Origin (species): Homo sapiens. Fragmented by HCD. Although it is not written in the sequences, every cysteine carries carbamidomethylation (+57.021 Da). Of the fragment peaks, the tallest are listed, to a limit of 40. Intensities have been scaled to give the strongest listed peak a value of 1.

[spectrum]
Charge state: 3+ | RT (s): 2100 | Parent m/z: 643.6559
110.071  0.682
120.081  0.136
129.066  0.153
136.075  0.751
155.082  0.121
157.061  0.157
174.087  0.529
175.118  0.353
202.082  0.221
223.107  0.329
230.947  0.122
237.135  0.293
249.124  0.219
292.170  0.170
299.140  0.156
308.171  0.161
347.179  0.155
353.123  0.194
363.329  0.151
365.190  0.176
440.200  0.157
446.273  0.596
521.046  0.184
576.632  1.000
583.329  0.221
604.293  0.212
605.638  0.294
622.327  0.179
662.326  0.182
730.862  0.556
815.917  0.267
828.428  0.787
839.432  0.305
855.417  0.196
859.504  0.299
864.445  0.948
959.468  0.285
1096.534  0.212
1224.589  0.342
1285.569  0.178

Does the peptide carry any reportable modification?
None to report.

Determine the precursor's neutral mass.
Mass (neutral) 1927.946 Da, computed as (m/z − 1.00728) × 3.

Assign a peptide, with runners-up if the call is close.
NSPGLHVQHMGTSHGITR
Probability: 99%
Close rivals: none in contention

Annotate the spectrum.
110.07 is imm(H); 155.08 is int PG; 174.09 is a2; 175.12 is y1; 202.08 is b2; 237.14 is int HV; 292.17 is y5^2; 299.14 is b3; 308.17 is int GLH; 365.19 is int HVQ; 446.27 is y4; 576.63 is y16^3; 583.33 is y5; 604.29 is y11-17^2; 605.64 is y17^3; 662.33 is y12^2; 730.86 is y13^2; 815.92 is y15^2; 828.43 is y8; 864.45 is y16^2; 959.47 is y9; 1096.53 is y10; 1224.59 is y11